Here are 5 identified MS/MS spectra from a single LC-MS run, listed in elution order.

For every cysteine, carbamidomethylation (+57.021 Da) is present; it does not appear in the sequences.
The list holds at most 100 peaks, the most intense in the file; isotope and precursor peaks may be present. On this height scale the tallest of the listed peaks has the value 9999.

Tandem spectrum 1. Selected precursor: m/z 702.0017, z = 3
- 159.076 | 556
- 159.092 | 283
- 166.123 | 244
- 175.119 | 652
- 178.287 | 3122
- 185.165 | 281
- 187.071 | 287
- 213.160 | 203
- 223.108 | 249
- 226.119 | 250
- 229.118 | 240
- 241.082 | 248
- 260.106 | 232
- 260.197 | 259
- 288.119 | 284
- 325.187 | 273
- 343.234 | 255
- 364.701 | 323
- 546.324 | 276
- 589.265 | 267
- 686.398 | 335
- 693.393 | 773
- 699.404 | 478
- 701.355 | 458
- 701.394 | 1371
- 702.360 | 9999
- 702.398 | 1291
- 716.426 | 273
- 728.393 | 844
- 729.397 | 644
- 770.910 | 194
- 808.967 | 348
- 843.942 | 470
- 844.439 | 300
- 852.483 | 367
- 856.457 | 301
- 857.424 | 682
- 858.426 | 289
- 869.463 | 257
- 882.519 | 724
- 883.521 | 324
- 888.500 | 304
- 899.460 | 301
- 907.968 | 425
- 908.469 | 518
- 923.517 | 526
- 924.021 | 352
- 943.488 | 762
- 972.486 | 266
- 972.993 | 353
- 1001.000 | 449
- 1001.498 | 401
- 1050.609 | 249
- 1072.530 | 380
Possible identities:
  KSEPM[Oxidation]LNDTESYFNTAIK	fairly high
Fragment ions:
166.123  y3++
260.197  y2
546.324  y5
589.265  b5
693.393  y6
856.457  y7
943.488  y8
1072.530  y9

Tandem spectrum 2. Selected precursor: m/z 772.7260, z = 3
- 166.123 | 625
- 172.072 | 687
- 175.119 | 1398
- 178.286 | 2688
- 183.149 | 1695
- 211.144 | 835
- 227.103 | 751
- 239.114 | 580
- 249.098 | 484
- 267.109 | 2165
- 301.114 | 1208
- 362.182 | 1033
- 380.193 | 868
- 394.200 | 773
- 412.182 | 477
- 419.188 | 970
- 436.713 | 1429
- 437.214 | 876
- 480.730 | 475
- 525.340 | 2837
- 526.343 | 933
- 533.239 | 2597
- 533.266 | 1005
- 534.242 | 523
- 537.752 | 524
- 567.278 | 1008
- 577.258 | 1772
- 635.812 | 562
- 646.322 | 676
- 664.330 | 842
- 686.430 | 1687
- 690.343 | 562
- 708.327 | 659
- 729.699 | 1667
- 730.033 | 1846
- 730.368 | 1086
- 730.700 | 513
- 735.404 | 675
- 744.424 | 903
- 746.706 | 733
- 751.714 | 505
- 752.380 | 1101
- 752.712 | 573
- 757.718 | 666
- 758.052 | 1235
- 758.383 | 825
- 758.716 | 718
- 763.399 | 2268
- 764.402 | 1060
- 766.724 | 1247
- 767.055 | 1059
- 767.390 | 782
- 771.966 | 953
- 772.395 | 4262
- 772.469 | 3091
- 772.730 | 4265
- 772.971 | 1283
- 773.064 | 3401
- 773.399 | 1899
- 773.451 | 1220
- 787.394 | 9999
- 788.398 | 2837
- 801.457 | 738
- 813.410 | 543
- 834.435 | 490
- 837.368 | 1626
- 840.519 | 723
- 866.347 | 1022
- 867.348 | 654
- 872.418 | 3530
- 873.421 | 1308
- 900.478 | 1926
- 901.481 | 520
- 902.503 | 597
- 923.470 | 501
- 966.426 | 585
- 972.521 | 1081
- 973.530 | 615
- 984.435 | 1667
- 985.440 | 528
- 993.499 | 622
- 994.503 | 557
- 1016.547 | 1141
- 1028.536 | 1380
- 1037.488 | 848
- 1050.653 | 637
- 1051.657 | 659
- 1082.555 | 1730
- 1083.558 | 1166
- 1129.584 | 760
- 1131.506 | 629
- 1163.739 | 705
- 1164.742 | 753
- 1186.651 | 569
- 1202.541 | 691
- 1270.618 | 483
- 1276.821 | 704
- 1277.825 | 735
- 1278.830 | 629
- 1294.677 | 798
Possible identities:
  NPDAQPHSINLTQLPISEADR	high
Fragment ions:
175.119  y1
394.200  y7++
412.182  int(PDAQ)
480.730  b9++
537.752  b10++
577.258  y5
635.812  b12-H2O++
690.343  y6
735.404  y13++
766.724  prec-H2O+++
767.055  prec-H2O+++ isotope
767.390  prec-H2O+++ 2nd isotope
772.730  prec+++
773.064  prec+++ isotope
773.399  prec+++ 2nd isotope
787.394  y7
788.398  y7 isotope
900.478  y8
901.481  y8 isotope
1028.536  y9
1129.584  y10
1270.618  b12-H2O

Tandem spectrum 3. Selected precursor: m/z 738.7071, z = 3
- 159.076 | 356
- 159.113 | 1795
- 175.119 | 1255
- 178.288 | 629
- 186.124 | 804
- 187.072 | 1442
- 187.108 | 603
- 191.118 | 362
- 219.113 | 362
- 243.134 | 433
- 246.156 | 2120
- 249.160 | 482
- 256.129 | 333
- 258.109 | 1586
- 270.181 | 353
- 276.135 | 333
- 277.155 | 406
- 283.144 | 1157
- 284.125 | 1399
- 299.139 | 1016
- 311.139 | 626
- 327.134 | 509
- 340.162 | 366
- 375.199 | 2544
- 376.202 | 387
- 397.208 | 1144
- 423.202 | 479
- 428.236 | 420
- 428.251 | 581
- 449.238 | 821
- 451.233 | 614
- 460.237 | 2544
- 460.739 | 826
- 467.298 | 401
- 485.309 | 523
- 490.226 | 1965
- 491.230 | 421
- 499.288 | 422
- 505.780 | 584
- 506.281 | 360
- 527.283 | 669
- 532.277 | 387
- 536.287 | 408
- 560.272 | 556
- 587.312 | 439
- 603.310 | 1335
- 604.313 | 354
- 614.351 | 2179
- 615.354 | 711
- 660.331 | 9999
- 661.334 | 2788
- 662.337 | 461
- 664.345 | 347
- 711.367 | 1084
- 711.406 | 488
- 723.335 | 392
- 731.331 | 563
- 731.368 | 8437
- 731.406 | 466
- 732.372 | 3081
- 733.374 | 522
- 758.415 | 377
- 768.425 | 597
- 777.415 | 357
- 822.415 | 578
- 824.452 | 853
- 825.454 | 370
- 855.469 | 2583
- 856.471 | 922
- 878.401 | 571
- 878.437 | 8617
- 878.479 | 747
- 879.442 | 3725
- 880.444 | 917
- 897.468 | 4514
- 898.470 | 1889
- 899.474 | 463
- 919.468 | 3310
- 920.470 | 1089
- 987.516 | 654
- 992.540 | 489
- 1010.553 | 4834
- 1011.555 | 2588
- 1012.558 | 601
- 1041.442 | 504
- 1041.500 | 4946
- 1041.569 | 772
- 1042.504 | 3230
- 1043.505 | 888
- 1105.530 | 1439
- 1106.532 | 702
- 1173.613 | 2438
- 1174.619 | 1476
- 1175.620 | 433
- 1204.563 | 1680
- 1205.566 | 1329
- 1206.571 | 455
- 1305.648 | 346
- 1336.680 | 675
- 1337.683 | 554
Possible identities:
  SVGKLEPGELYYFAGIDEAR	high
Fragment ions:
159.113  a2
175.119  y1
186.124  int(GK)
187.108  b2
191.118  int(FA-CO)
219.113  int(FA)
243.134  int(LE)
246.156  y2
249.160  int(LY-CO)
276.135  int(FAG)
277.155  int(LY)
283.144  int(YF-CO)
284.125  int(EPG)
299.139  int(YY-CO)
311.139  int(YF)
327.134  int(YY)
375.199  y3
376.202  y3 isotope
397.208  int(LEPG)
428.251  int(GKLE)
449.238  b9++
467.298  b5-H2O
485.309  b5
490.226  y4
491.230  y4 isotope
505.780  b10++
506.281  b10++ isotope
560.272  int(PGELY)
587.312  b11++
603.310  y5
604.313  y5 isotope
614.351  b6
615.354  b6 isotope
660.331  y6
661.334  y6 isotope
662.337  y6 2nd isotope
711.406  b7
723.335  int(PGELYY)
731.368  y7
732.372  y7 isotope
733.374  y7 2nd isotope
768.425  b8
878.437  y8
879.442  y8 isotope
880.444  y8 2nd isotope
897.468  b9
898.470  b9 isotope
899.474  b9 2nd isotope
992.540  b10-H2O
1010.553  b10
1011.555  b10 isotope
1012.558  b10 2nd isotope
1041.500  y9
1042.504  y9 isotope
1043.505  y9 2nd isotope
1173.613  b11
1174.619  b11 isotope
1175.620  b11 2nd isotope
1204.563  y10
1205.566  y10 isotope
1206.571  y10 2nd isotope
1336.680  b12
1337.683  b12 isotope
Another precursor seems to contribute: GEAIGVIAAQSIGEPGTQLTM[Oxidation]R/3 at m/z 739.05, with b2 187.072, b3 258.109, y3 423.202, b6 527.283, y4 536.287, y5 664.345, y7 822.415, y8 919.468, y10 1105.530, y12 1305.648

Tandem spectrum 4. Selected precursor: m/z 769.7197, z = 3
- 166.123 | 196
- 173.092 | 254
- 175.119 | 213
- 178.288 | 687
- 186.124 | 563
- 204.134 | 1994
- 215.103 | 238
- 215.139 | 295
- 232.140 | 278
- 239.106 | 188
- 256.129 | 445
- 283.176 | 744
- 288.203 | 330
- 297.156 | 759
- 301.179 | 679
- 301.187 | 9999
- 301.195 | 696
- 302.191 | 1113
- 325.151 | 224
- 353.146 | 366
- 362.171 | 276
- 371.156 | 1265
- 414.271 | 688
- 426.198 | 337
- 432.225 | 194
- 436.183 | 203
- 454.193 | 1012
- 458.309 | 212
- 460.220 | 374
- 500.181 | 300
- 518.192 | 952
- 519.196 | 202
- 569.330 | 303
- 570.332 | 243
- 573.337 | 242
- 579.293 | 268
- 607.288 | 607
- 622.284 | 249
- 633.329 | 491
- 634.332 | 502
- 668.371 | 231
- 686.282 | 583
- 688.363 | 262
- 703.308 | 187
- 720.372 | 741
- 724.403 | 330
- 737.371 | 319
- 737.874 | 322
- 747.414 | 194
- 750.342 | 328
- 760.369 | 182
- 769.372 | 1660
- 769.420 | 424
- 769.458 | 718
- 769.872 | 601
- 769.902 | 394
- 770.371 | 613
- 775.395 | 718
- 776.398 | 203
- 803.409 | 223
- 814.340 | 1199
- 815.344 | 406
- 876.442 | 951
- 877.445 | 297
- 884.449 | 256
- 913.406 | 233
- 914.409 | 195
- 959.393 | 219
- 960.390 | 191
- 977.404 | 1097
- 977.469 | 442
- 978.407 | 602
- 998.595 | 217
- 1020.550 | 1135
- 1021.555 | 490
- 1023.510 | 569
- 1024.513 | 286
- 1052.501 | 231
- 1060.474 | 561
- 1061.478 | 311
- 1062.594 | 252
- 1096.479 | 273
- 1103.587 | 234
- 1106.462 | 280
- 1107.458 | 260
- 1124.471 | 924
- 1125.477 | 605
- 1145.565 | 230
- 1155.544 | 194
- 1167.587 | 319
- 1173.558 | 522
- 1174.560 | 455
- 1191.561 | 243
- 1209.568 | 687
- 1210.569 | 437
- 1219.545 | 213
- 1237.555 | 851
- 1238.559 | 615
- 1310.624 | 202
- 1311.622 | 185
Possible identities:
  LAQQNLSEITGEFTSDDLLGR	fairly high
Fragment ions:
175.119  y1
232.140  y2
458.309  y4
573.337  y5
668.371  b6
688.363  y6
775.395  y7
776.398  y7 isotope
876.442  y8
877.445  y8 isotope
884.449  b8
1023.510  y9
1024.513  y9 isotope
1191.561  y11-H2O
1209.568  y11
1210.569  y11 isotope
1310.624  y12
1311.622  y12 isotope

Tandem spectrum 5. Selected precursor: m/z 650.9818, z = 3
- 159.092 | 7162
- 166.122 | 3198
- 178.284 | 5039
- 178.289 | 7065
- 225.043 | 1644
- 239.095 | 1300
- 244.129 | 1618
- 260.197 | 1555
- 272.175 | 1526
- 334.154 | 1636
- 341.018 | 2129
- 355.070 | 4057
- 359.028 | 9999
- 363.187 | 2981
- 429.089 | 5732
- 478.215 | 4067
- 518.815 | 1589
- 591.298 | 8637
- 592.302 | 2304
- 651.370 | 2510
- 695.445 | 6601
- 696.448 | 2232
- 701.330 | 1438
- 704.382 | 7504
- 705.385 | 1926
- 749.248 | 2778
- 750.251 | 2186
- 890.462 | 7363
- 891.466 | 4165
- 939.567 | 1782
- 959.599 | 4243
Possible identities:
  AANDDLLNSFWLLDSEK	fairly high
Fragment ions:
159.092  Imm-W
363.187  y3
478.215  y4
591.298  y5
592.302  y5 isotope
704.382  y6
705.385  y6 isotope
890.462  y7
891.466  y7 isotope

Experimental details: Sample organism: Escherichia coli. The study develops and validates false-discovery-rate estimation for protein-protein interactions identified by crosslinking mass spectrometry in E. coli. In this dataset, complexes affinity-purified from E. coli K12 strains with endogenously SPA-tagged RpoB, NusG or YacL were crosslinked with the photoactivatable crosslinker sulfo-SDA. Crosslinked peptides were separated by size exclusion and acquired per fraction in duplicate injections to map the binding site of YacL on RNA polymerase. Recorded for this sample: run type: fraction series; strain: K12; material: affinity pull-down eluate from cell lysate; genotype: SPA-tagged nusG; treatment: anti-FLAG pull-down, bait NusG; extract: sulfo-SDA crosslinked tryptic peptides, peptide size exclusion fraction; fraction: SEC fraction 08. Proteolysis was carried out with trypsin. What were the spectra measured on? Orbitrap Fusion Lumos.